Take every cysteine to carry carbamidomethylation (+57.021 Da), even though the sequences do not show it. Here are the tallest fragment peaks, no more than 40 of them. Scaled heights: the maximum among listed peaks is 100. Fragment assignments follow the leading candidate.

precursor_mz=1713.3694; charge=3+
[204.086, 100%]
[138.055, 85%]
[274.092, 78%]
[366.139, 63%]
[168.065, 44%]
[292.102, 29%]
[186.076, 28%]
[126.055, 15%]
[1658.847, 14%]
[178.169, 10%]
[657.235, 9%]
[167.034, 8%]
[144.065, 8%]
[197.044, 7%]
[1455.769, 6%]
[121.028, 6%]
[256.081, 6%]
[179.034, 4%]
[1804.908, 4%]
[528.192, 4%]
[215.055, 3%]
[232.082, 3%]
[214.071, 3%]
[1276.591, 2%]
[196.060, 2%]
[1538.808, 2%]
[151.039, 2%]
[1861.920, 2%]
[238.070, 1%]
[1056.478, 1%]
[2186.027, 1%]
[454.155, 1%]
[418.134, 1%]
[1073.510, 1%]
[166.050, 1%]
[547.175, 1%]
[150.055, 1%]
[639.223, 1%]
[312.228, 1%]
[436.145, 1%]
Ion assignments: none made
Sequence: none found
Neutral mass: 5137.086 Da

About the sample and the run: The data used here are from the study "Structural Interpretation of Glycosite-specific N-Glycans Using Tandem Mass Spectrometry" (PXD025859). The study develops StrucGP, an algorithm for interpreting site-specific N-glycan structures on intact glycopeptides from tandem mass spectra. Intact glycopeptides from mouse brain, Drosophila cells and a mixture of four standard glycoproteins were analysed, using different combinations of desalting and enrichment columns and exoglycosidase digestions (sialidase, fucosidase, hexosaminidase, galactosidase) to validate the structure assignments. Proteins were subjected to digestion with trypsin. Spectra from Orbitrap Fusion Lumos, fragmentation method HCD.